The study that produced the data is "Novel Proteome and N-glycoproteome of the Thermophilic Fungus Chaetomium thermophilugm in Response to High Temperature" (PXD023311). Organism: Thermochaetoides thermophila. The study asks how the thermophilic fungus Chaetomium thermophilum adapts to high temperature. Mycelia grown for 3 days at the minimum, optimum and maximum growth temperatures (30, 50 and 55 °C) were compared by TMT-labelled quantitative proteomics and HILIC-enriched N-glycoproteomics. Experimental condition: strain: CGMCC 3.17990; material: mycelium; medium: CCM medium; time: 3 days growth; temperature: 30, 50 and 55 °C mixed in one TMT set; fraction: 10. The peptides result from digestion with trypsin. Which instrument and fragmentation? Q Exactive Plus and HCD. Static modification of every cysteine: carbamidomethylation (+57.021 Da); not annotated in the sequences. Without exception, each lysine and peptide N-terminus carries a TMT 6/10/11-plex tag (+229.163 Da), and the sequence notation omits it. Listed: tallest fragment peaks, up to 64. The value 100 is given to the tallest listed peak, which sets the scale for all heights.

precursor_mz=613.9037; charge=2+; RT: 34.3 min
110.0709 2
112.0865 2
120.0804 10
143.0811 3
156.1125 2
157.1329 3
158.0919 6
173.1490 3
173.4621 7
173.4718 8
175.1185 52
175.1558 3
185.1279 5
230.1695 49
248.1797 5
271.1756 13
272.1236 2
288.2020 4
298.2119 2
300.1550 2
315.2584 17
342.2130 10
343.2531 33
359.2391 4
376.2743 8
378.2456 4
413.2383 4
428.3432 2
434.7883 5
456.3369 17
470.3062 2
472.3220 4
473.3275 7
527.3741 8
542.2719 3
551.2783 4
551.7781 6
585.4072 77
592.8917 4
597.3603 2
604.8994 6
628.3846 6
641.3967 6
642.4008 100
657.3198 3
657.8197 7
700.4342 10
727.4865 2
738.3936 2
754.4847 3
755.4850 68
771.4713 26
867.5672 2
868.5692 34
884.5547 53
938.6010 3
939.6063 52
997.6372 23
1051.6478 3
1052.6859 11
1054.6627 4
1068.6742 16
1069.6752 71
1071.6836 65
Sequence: LLADIIAIR
Match confidence: near certain
Other candidates: none
Mods: only the fixed ones
Elemental formula: C54[13C]4H104N13[15N]O14
Theoretical neutral mass: 1225.7961 Da
Cleavages seen: 8 of 8
Source protein: Trafficking protein particle complex subunit 11 domain-containing protein (CTHT_0042850, G0SAM9)
Peak assignments:
  112.09 immonium R-17
  157.13 internal LA-28
  158.09 y(1)-17
  175.12 y(1)
  185.13 internal LA
  230.17 intact tag
  271.18 y(2)-17
  288.20 y(2)
  298.21 internal IIA
  300.16 internal LAD
  315.26 a(1)
  342.21 y(3)-17
  343.25 b(1)
  359.24 y(3)
  413.24 internal LADI
  428.34 a(2)
  456.34 b(2)
  472.32 y(4)
  527.37 b(3)
  585.41 y(5)
  604.90 precursor-18^2+
  642.40 b(4)
  700.43 y(6)
  727.49 a(5)
  755.49 b(5)
  771.47 y(7)
  868.57 b(6)
  884.55 y(8)
  939.61 b(7)
  1052.69 b(8)